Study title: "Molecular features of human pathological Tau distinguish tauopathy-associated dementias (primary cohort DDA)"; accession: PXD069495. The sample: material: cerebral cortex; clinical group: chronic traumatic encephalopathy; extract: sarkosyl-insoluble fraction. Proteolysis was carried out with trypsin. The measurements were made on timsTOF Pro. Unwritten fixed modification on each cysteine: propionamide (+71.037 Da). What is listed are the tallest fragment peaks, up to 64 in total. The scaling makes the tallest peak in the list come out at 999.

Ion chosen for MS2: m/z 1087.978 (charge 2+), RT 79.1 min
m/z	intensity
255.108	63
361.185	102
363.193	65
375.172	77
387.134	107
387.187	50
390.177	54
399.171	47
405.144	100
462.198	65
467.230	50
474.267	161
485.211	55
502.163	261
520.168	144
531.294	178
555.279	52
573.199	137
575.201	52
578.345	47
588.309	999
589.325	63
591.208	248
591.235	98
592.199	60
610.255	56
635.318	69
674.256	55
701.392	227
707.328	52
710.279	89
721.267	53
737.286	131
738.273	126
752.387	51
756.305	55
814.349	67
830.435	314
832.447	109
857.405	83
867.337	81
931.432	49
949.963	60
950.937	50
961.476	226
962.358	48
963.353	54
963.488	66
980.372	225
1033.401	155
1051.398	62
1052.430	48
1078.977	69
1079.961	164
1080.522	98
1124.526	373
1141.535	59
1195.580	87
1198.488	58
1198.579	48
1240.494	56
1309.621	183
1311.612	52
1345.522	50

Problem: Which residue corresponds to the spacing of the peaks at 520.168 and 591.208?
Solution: A residue mass of 71.037, that of alanine (A), matches the observed gap of 71.040.

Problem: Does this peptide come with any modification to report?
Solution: Yes, this peptide has oxidation on M2.

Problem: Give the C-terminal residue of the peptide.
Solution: R, that is, arginine.

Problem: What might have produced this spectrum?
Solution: EM[+15.9949]QDAFQNAYMELGGLGER
ID confidence: 0.99
Alternatives: none in contention

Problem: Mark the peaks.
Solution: {"y3 +GER": 361.185, "y4 +L": 474.267, "y5 +G": 531.294, "y6 +G": 588.309, "y7 +L": 701.392, "y8 +E": 830.435, "y9 +M": 961.476, "y10 +Y": 1124.526, "y11 +A": 1195.580, "y12 +N": 1309.621, "b3 +EM[+15.9949]Q": 405.144, "b4 +D": 520.168, "b5 +A": 591.208, "b6 +F": 738.273, "b8 +QN": 980.372, "b9 +A": 1051.398, "b11 +YM": 1345.522, "b3-18": 387.134, "b4-18": 502.163, "b5-18": 573.199, "b8-18": 962.358, "b8-17": 963.353, "b9-18": 1033.401, "a6": 710.279, "precursor-18^2+": 1078.977, "internal FQN": 390.177, "internal QDAF": 462.198}

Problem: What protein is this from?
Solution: Sodium/potassium-transporting ATPase subunit alpha-2 (ATP1A2, P50993), residues 530 to 548.

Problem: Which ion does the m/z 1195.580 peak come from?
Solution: The identity of the m/z 1195.580 peak is y11: the last 11 residues (AYMELGGLGER), charge 1+.

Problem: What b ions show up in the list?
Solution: b3, b4, b5, b6, b8, b9 and b11.